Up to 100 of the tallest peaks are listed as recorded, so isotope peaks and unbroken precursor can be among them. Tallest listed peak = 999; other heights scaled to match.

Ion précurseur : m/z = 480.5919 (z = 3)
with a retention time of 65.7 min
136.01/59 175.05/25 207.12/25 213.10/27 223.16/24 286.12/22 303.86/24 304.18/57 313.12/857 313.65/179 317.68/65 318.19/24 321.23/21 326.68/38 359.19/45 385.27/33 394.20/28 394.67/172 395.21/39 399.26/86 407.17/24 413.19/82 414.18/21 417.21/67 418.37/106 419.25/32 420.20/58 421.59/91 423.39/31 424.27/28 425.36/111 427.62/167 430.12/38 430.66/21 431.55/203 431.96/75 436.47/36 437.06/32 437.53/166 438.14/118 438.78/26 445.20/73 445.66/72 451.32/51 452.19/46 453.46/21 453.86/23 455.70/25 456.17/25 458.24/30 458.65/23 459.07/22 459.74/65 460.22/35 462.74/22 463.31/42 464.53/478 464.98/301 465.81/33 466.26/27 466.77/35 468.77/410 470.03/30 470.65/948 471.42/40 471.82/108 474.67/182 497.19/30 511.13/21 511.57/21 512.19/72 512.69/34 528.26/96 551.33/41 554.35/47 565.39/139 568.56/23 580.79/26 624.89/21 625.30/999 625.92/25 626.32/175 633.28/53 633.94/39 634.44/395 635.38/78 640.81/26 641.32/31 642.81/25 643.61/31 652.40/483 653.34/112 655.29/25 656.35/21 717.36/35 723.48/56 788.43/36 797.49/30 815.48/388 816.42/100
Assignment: (tmtpro)-LFSYPDTHR, 99%
Modified residues: a TMTpro tag on the N-terminus | Theoretical neutral mass: 1438.7530 Da | Precursor mass error: +0.6 ppm | Share of listed intensity explained: 44% | Bonds covered: 7 of 8 | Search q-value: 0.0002 | Order not fixed by the main ion series: T7-H8
Annotation:
y1 175.05
y3 413.19
y4 528.26
y5 625.30
y5^2 313.12
y6 788.43
y6^2 394.67
y7^2 438.14
b1 418.37
b2 565.39
b3 652.40
b4 815.48
b3-H2O 634.44
b4-H2O^2 399.26
precursor-H2O^3 474.67
immonium Y 136.01
y3 iso1 414.18
b1 iso1 419.25
b3-H2O iso1 635.38
b3 iso1 653.34
b4 iso1 816.42

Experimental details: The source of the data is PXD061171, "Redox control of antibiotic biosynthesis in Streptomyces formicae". The sample under study is from Streptomyces formicae. Sample conditions: material: whole-cell biomass; medium: SFM agar; time: 5 days growth. Proteolysis: trypsin. The instrument was Orbitrap Eclipse, and the fragmentation method was CID. Fragment tolerance: 0.5 m/z.